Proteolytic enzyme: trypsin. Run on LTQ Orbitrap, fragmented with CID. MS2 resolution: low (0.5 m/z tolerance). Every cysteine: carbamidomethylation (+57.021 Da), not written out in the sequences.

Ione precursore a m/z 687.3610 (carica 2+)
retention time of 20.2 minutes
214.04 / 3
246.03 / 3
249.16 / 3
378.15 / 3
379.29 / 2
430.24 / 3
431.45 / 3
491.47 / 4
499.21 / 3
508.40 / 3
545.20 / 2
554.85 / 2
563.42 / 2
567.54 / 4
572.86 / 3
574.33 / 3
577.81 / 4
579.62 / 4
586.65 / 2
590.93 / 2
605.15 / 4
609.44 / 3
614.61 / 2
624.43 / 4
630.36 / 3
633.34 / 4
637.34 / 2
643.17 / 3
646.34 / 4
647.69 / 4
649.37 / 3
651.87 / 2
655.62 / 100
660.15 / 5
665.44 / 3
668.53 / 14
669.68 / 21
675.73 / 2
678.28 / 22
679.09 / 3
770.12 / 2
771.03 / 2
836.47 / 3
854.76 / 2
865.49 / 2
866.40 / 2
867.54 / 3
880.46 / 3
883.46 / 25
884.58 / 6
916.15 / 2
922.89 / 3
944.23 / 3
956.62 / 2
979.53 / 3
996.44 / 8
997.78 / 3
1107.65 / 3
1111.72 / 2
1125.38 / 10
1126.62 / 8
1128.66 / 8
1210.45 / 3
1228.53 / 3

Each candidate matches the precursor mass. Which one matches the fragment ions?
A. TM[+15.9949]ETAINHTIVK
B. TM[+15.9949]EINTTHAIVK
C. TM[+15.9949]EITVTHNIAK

(B)

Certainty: 0.99
Fragment assignments: 246.03 is y2+; 430.24 is y4+; 668.53 is y6+; 883.46 is y8+; 996.44 is y9+; 1125.38 is y10+; 249.16 is b2+; 378.15 is b3+; 605.15 is b5+; 944.23 is b8+; 1128.66 is b10+; 865.49 is y8-H2O+; 979.53 is y9-NH3+; 1107.65 is y10-H2O+; 1210.45 is b11-NH3+; 678.28 is p-H2O++; 884.58 is y8+ isotope